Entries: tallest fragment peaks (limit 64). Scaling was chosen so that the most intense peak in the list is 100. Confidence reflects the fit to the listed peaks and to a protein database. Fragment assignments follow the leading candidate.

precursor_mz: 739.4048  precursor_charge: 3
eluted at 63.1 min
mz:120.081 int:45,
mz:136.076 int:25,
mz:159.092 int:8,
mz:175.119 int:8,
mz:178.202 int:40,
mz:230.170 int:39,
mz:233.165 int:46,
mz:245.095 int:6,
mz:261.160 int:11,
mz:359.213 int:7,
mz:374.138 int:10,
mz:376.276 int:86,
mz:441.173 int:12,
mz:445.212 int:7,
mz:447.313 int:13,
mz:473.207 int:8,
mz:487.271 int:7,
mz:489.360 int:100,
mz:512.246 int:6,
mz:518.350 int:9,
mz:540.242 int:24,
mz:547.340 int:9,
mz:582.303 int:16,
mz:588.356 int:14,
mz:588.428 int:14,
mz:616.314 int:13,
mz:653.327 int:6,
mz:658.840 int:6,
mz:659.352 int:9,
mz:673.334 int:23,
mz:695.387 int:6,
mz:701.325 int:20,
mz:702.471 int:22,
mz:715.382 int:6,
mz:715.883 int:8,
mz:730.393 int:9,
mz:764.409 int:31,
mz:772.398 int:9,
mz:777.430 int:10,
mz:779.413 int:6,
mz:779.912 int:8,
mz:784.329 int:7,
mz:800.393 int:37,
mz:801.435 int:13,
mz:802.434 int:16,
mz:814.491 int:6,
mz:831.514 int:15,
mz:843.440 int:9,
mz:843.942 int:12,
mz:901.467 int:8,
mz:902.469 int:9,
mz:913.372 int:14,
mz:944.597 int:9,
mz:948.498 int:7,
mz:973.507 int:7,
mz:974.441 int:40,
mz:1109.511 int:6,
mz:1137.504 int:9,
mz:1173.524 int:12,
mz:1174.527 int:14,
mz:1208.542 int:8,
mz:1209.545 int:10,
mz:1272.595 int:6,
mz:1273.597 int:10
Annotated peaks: 376.276 is y1, 489.360 is y2, 588.428 is y3, 702.471 is y4, 831.514 is y5, 944.597 is y6, 261.160 is b2, 701.325 is b6, 800.393 is b7, 1173.524 is b10, 1272.595 is b11, 814.491 is y5-NH3, 233.165 is a2, 673.334 is a6, 772.398 is a7, 245.095 is PM[Oxidation] internal, 374.138 is PM[Oxidation]E internal, 441.173 is SSEH internal, 473.207 is VPM[Oxidation]E internal, 120.081 is F immonium, 230.170 is whole tag, 1174.527 is b10 isotope, 1273.597 is b11 isotope
Top candidate: FISSEHVPM[Oxidation]EVIENVIK[TMT6plex]
Posterior probability: 85%
Molecular formula: C97[13C]4H163N22[15N]O30S | Share of listed intensity explained: 53% | Bond coverage: 10 of 16 | Organism: Mus musculus | Neutral mass: 2215.193 Da | Order not fixed by the main ion series: F1-I2, S3-H6, P8-E10

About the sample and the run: Organism of origin: Mus musculus. Recorded for this sample: run type: fraction series; material: liver; genotype: Hlcs floxed; time: 24 h fasted; tmt mix: eGFP-injected control and iCre-injected Hlcs liver knockout; fraction: 14. Enzyme used for proteolysis: trypsin. Fragmentation: HCD; instrument: Orbitrap Fusion Lumos.